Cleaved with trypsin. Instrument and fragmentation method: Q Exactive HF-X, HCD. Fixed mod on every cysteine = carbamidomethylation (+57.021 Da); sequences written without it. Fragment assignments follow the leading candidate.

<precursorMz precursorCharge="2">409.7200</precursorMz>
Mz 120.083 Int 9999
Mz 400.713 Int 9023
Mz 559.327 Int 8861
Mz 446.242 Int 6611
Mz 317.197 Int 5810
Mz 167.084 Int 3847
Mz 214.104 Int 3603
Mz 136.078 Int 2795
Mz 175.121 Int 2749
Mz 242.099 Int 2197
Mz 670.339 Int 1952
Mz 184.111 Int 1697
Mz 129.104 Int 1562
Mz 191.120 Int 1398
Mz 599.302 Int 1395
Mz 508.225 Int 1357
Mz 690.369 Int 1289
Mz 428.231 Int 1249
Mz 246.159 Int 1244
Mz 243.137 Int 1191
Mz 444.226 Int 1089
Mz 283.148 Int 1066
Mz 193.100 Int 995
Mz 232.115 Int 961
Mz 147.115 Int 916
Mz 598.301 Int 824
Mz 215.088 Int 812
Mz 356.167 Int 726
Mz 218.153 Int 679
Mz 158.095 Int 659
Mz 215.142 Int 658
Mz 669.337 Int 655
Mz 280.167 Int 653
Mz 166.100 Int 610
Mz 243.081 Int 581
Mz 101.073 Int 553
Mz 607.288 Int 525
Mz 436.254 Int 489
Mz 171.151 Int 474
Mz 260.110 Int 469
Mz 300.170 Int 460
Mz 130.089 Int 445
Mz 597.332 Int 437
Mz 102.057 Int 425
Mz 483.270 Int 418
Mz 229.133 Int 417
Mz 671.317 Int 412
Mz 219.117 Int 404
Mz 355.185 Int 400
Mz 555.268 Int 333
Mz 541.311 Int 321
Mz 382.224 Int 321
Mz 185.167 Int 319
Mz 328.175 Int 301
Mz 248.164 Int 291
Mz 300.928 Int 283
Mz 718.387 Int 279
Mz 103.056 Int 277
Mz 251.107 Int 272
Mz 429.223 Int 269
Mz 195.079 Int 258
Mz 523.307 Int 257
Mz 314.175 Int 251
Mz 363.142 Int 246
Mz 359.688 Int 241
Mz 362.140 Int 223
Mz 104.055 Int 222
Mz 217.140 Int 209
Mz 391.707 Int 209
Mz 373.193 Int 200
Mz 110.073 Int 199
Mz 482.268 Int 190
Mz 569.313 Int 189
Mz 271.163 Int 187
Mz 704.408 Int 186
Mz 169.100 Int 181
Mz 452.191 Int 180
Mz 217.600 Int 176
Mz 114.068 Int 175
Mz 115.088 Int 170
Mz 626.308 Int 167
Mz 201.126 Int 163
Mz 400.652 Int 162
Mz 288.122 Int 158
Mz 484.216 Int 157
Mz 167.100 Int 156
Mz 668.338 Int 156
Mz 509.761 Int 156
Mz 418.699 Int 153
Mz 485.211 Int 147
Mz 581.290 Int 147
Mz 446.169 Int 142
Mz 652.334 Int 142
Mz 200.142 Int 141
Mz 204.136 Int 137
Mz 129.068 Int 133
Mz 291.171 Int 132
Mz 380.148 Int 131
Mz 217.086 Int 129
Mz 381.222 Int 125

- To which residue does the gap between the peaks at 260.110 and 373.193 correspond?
  The gap is 113.083, which matches leucine or isoleucine (L/I), residue mass 113.084.

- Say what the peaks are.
  101.07 -> a1; 102.06 -> Imm-E; 104.06 -> Imm-M; 158.10 -> y1-NH3; 175.12 -> y1; 215.14 -> LE-CO internal; 229.13 -> y2-NH3; 232.12 -> a2; 242.10 -> b2-H2O; 243.08 -> b2-NH3; 243.14 -> LE internal; 246.16 -> y2; 260.11 -> b2; 271.16 -> y5-H2O(2+); 280.17 -> y5(2+); 300.17 -> y3-NH3; 314.18 -> LEA internal; 317.20 -> y3; 355.19 -> b3-H2O; 356.17 -> b3-NH3; 373.19 -> b3; 400.71 -> prec-H2O(2+); 428.23 -> y4-H2O; 446.24 -> y4; 485.21 -> b4-NH3; 541.31 -> y5-H2O; 555.27 -> b5-H2O; 559.33 -> y5; 626.31 -> b6-H2O; 690.37 -> y6

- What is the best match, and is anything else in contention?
  1. QMLEAAR - very high

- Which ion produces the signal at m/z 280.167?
  At m/z 280.167 the ion is y5(2+), which denotes the last 5 residues (LEAAR), charge 2+.